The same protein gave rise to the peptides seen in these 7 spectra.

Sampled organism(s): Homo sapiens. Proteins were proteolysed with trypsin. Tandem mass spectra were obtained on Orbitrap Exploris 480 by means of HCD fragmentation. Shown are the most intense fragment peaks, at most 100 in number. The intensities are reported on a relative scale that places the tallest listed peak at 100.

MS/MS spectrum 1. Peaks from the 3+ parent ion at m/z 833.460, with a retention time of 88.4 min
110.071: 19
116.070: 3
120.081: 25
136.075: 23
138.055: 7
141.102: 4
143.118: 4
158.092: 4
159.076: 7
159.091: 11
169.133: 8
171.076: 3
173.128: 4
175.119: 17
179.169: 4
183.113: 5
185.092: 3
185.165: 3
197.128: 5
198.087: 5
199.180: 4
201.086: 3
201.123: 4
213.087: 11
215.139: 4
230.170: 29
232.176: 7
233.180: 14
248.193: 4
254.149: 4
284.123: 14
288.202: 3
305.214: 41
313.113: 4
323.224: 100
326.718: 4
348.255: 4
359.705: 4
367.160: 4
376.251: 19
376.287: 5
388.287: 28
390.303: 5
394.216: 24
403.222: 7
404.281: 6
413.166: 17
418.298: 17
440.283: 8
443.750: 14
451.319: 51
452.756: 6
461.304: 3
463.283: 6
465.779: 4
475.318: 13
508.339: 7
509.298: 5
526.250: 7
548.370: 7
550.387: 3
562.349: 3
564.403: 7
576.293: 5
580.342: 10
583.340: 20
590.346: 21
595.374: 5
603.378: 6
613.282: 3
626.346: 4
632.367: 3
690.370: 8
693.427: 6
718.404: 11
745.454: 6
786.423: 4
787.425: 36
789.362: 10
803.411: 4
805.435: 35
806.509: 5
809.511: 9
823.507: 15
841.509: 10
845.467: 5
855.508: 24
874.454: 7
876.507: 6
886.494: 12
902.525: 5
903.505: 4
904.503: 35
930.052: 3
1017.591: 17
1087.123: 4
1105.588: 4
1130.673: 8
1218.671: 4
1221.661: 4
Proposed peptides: {"(tmtpro)-AVDQSVLLM(ox)K(tmtpro)PDAELSAS": "99%"}
What each peak is: 159.076 (y2-H2O), 284.123 (int PDA), 305.214 (whole tag), 348.255 (a1), 376.251 (b1), 413.166 (int PDAE), 475.318 (b2), 526.250 (int PDAEL), 562.349 (a3), 590.346 (b3), 613.282 (int PDAELS), 693.427 (int LM(ox)K(tmtpro)), 718.404 (b4), 787.425 (b5-H2O), 789.362 (y8), 805.435 (b5), 806.509 (int LLM(ox)K(tmtpro)), 855.508 (b10^2+), 876.507 (a6), 886.494 (b6-H2O), 904.503 (b6), 1017.591 (b7), 1130.673 (b8), 1221.661 (y9)

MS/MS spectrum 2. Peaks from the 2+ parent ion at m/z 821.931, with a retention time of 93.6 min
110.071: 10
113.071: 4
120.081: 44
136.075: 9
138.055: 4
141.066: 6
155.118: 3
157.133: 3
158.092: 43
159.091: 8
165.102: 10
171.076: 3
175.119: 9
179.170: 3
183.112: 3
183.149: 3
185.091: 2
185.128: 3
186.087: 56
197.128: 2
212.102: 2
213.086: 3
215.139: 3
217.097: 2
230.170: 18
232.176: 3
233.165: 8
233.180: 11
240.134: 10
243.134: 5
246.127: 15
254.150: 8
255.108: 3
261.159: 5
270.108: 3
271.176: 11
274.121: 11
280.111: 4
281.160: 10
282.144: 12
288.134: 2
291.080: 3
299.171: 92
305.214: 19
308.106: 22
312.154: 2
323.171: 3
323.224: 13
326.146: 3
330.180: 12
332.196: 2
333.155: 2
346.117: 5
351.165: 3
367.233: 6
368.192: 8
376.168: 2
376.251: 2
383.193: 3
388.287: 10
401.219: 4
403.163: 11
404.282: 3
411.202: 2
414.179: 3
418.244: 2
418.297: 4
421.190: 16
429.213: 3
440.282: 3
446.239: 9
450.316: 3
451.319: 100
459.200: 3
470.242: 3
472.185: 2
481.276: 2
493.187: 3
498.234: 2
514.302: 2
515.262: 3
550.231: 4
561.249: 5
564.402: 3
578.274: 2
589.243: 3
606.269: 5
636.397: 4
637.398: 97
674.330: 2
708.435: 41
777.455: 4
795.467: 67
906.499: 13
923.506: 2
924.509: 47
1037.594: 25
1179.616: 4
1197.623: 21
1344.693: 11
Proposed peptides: {"NALFC(cam)LESAWK(tmtpro)": "99%"}
What each peak is: 120.081 (imm. F), 157.133 (int AL-CO), 158.092 (a2), 159.091 (imm. W), 185.128 (int AL), 186.087 (b2), 215.139 (int LE-CO), 233.165 (int LF-CO), 243.134 (int LE), 246.127 (int C(cam)L-CO), 261.159 (int LF), 271.176 (a3), 274.121 (int C(cam)L), 280.111 (int FC(cam)-CO), 281.160 (b3-H2O), 282.144 (b3-NH3), 299.171 (b3), 305.214 (whole tag), 308.106 (int FC(cam)), 332.196 (int ALF), 403.163 (int C(cam)LE), 418.244 (a4), 421.190 (int LFC(cam)), 429.213 (b4-NH3), 446.239 (b4), 451.319 (y1), 550.231 (int FC(cam)LE), 578.274 (a5), 589.243 (b5-NH3), 606.269 (b5), 637.398 (y2), 708.435 (y3), 777.455 (y4-H2O), 795.467 (y4), 906.499 (y5-H2O), 924.509 (y5), 1037.594 (y6), 1179.616 (y7-H2O), 1197.623 (y7), 1344.693 (y8)

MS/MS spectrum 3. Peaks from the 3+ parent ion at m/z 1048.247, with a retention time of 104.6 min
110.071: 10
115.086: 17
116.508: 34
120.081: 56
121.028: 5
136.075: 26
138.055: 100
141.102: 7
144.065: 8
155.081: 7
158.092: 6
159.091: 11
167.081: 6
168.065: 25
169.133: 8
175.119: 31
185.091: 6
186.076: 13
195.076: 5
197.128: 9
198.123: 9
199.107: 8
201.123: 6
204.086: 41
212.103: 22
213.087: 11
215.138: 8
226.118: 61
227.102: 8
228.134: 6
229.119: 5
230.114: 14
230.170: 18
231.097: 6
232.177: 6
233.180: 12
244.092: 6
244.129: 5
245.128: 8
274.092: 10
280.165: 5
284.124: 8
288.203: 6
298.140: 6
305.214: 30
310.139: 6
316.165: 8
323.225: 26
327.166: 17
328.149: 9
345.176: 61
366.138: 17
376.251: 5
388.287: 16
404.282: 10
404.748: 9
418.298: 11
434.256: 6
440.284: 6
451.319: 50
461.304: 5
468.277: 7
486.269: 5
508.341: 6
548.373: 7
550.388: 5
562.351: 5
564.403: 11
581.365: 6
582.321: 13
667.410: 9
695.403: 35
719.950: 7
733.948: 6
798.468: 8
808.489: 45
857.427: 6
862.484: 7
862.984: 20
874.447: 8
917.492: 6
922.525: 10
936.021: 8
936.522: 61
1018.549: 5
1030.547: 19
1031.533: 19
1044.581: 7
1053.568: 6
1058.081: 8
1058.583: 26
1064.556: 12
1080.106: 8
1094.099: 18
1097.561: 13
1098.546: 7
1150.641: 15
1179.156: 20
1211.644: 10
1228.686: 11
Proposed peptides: {"(tmtpro)-YNILPEK(tmtpro)EEFPFALGVQTLPQT": "99%"}
What each peak is: 120.081 (imm. F), 136.075 (imm. Y), 230.114 (y2-H2O), 231.097 (y2-NH3), 305.214 (whole tag), 316.165 (int PFA), 327.166 (y3-H2O), 328.149 (y3-NH3), 345.176 (y3), 440.284 (a1), 468.277 (b1), 486.269 (int PFALG), 582.321 (b2), 667.410 (a3), 695.403 (b3), 733.948 (b7^2+), 798.468 (b8^2+), 808.489 (b4), 862.984 (b9^2+), 917.492 (int PEK(tmtpro)EE), 936.522 (b10^2+), 1058.583 (b12^2+), 1064.556 (int PEK(tmtpro)EEF), 1094.099 (b13^2+), 1150.641 (b14^2+), 1179.156 (b15^2+), 1228.686 (b16^2+)

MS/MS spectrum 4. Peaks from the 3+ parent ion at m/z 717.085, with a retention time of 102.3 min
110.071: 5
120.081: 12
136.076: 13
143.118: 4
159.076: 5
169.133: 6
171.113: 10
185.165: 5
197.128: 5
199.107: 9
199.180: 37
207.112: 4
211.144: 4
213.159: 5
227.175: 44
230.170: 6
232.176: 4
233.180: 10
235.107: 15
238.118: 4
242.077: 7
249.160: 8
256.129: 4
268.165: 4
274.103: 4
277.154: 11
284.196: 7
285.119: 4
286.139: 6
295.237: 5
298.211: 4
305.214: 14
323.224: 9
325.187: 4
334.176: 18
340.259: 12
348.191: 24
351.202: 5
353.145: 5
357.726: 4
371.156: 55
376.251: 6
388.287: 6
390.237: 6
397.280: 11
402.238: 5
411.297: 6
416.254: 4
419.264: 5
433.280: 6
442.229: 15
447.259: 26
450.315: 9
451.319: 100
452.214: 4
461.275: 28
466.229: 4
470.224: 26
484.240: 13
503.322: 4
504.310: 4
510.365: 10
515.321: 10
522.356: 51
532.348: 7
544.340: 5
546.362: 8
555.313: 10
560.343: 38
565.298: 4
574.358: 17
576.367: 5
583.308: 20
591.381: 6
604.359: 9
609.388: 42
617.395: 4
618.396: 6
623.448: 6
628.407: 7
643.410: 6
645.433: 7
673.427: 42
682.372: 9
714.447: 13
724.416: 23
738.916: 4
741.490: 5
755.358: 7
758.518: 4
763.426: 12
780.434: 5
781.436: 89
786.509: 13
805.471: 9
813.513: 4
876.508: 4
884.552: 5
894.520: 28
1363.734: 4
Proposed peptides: {"LLIYAVLPTGDVIGDSAK(tmtpro)": "99%"}
What each peak is: 136.076 (imm. Y), 143.118 (int AV-CO), 159.076 (int TG), 171.113 (int AV), 185.165 (int VL-CO), 199.107 (int PT), 199.180 (a2), 207.112 (int YA-CO), 211.144 (int LP), 213.159 (int VL), 227.175 (b2), 235.107 (int YA), 238.118 (int PTG-H2O), 249.160 (int IY-CO), 256.129 (int PTG), 274.103 (int TGD), 277.154 (int IY), 284.196 (int AVL), 286.139 (int IGD), 305.214 (whole tag), 334.176 (int YAV), 340.259 (b3), 348.191 (int IYA), 371.156 (int PTGD), 390.237 (int LIY), 447.259 (int IYAV), 451.319 (y1), 461.275 (int LIYA), 470.224 (int PTGDV), 503.322 (b4), 522.356 (y2), 546.362 (a5), 574.358 (b5), 583.308 (int PTGDVI), 591.381 (y3-H2O), 609.388 (y3), 645.433 (a6), 673.427 (b6), 682.372 (y11^2+), 724.416 (y4), 738.916 (y12^2+), 758.518 (a7), 763.426 (y5-H2O), 781.436 (y5), 786.509 (b7), 876.508 (y6-H2O), 894.520 (y6), 1363.734 (y11)

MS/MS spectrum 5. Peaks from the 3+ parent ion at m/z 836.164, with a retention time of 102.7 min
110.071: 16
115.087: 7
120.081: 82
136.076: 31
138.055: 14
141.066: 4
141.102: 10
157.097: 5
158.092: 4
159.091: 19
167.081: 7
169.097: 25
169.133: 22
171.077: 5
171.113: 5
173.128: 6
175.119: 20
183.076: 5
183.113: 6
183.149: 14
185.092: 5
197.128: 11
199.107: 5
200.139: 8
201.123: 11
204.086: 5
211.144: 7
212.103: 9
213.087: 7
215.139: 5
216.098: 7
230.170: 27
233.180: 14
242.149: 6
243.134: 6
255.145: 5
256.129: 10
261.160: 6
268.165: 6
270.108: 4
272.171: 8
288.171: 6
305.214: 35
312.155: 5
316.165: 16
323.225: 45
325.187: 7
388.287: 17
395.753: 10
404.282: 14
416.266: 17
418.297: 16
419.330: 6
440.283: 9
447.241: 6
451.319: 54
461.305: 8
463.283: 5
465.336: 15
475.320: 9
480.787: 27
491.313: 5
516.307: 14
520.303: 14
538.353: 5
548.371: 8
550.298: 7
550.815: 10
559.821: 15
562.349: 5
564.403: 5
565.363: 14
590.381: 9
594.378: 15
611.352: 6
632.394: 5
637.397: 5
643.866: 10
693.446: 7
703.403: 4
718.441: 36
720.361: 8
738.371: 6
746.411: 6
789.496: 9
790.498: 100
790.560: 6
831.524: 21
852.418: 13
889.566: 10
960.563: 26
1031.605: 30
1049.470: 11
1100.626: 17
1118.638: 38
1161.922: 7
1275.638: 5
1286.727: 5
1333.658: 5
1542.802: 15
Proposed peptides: {"(tmtpro)-VSVQLEASPAFLAVPVE(me)K(tmtpro)": "90%"}
What each peak is: 120.081 (imm. F), 256.129 (int ASP), 268.165 (int AVP), 305.214 (whole tag), 316.165 (int PAF), 395.753 (y4^2+), 404.282 (b1), 451.319 (y1), 491.313 (b2), 590.381 (b3), 594.378 (y2), 637.397 (y9-H2O^2+), 693.446 (y3), 718.441 (b4), 790.498 (y4), 831.524 (b5), 889.566 (y5), 960.563 (b6), 1031.605 (b7), 1100.626 (b8-H2O), 1118.638 (b8), 1286.727 (b10)

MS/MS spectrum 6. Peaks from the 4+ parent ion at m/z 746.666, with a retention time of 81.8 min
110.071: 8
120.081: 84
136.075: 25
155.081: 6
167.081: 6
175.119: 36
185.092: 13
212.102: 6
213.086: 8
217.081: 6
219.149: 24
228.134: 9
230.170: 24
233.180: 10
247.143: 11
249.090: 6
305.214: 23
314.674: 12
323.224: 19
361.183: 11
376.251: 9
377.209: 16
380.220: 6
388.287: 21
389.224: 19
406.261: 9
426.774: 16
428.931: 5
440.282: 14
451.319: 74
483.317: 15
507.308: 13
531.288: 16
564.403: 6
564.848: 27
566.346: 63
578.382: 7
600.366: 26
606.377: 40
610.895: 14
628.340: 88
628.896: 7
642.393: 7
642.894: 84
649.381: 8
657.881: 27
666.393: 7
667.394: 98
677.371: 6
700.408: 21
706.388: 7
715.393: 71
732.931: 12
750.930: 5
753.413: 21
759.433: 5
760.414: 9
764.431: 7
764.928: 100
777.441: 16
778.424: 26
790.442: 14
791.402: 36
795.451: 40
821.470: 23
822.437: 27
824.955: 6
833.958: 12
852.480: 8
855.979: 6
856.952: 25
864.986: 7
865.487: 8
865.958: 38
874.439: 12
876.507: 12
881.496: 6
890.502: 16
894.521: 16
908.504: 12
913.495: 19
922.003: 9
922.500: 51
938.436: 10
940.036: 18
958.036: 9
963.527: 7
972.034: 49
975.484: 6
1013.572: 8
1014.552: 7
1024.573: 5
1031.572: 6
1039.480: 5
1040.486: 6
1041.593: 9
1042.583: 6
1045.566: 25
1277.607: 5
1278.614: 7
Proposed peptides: {"(tmtpro)-TTVM(ox)VK(tmtpro)N(deam)EDSLVFVQTDK(tmtpro)": "99%"}
What each peak is: 120.081 (imm. F), 217.081 (int TD), 219.149 (int VF-CO), 228.134 (int VQ), 247.143 (int VF), 305.214 (whole tag), 389.224 (y4-H2O^2+), 406.261 (b1), 451.319 (y1), 507.308 (b2), 566.346 (y2), 578.382 (a3), 606.377 (b3), 642.894 (b6^2+), 649.381 (y3-H2O), 667.394 (y3), 700.408 (b7^2+), 753.413 (b4), 764.928 (b8^2+), 777.441 (y4-H2O), 778.424 (y4-NH3), 795.451 (y4), 822.437 (b9^2+), 852.480 (b5), 856.952 (b10-H2O^2+), 865.958 (b10^2+), 876.507 (y5-H2O), 894.521 (y5), 913.495 (b11-H2O^2+), 922.500 (b11^2+), 963.527 (b12-NH3^2+), 972.034 (b12^2+), 1041.593 (y6), 1045.566 (b13^2+)

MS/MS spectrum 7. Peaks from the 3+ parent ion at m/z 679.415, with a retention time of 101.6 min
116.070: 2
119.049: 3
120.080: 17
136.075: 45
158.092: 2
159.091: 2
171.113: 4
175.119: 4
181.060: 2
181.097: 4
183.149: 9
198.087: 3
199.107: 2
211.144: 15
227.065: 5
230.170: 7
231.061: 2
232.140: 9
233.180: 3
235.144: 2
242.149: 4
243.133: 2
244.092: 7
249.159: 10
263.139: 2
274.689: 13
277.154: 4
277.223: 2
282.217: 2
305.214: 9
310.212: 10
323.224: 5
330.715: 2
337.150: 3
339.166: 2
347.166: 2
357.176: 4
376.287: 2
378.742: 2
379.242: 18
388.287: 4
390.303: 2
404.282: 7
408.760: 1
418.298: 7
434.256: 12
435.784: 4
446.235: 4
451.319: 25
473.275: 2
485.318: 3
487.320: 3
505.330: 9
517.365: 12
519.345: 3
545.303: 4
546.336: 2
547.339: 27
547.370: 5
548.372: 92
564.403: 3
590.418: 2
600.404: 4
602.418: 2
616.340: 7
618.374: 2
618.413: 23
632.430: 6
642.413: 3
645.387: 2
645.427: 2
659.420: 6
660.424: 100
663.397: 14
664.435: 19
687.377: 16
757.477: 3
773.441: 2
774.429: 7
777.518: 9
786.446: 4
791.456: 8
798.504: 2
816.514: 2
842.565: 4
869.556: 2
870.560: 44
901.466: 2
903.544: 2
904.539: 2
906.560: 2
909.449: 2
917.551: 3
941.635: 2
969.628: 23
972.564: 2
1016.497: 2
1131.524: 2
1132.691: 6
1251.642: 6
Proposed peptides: {"(tmtpro)-ELIPLVYIQDPK(tmtpro)": "99%"}
What each peak is: 136.075 (imm. Y), 183.149 (int IP-CO), 211.144 (int IP), 235.144 (int VY-CO), 242.149 (int IQ), 244.092 (int QD), 249.159 (int YI-CO), 263.139 (int VY), 274.689 (y2^2+), 277.154 (int YI), 305.214 (whole tag), 310.212 (int PLV), 357.176 (int IQD), 434.256 (b1), 451.319 (y1), 473.275 (int PLVY), 519.345 (a2), 547.339 (b2), 548.372 (y2), 632.430 (a3), 642.413 (b3-H2O), 645.387 (y3-H2O), 660.424 (b3), 663.397 (y3), 757.477 (b4), 773.441 (y4-H2O), 774.429 (y4-NH3), 791.456 (y4), 842.565 (a5), 870.560 (b5), 904.539 (y5), 941.635 (a6), 969.628 (b6), 1132.691 (b7)

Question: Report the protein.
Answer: Alpha-2-macroglobulin (A2M, P01023).

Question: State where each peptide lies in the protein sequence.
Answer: TTVMVKNEDSLVFVQTDK (118-135), ELIPLVYIQDPK (160-171), LLIYAVLPTGDVIGDSAK (540-557), AVDQSVLLMKPDAELSAS (599-616), VSVQLEASPAFLAVPVEK (824-841), NALFCLESAWK (1123-1133), YNILPEKEEFPFALGVQTLPQT (1330-1351).

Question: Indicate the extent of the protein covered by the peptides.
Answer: The peptides cover 117 of the 1474 residues, i.e. 8%.